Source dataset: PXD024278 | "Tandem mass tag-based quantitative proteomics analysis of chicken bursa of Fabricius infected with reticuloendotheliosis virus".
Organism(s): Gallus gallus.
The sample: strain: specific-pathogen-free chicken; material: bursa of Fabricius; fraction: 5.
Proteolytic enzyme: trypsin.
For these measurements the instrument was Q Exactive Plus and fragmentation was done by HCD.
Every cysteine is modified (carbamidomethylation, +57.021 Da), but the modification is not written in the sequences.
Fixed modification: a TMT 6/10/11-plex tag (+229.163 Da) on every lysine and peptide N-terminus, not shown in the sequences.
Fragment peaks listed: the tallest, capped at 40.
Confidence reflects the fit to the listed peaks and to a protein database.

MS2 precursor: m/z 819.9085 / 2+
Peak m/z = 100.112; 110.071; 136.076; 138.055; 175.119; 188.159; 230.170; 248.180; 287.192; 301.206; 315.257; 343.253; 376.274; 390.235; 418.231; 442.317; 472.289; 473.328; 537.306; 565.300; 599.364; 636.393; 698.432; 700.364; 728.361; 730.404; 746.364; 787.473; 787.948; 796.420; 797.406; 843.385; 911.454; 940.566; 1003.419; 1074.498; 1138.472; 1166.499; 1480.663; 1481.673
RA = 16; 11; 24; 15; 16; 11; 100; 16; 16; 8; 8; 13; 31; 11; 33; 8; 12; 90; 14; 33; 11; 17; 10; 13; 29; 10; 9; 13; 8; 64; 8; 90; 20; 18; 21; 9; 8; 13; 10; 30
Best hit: GMFYN[+0.9840]CYPK - secure
Mods: deamidation on N5; Elemental formula: C70[13C]8H113N13[15N]2O19S2; Calculated monoisotopic mass: 1637.7988 Da; Error: +2.2 ppm; Share of listed intensity explained: 68%; Bonds covered: 8 of 8; Measured neutral mass: 1637.802 Da; Residues whose order the peaks leave open: none
Fragment assignments:
mz,ion
136.076,imm Y
230.170,tag ion
287.192,b1+
376.274,y1+
390.235,a2+
418.231,b2+
473.328,y2+
537.306,a3+
565.300,b3+
636.393,y3+
700.364,a4+
728.361,b4+
796.420,y4+
843.385,b5+
911.454,y5+
1003.419,b6+
1074.498,y6+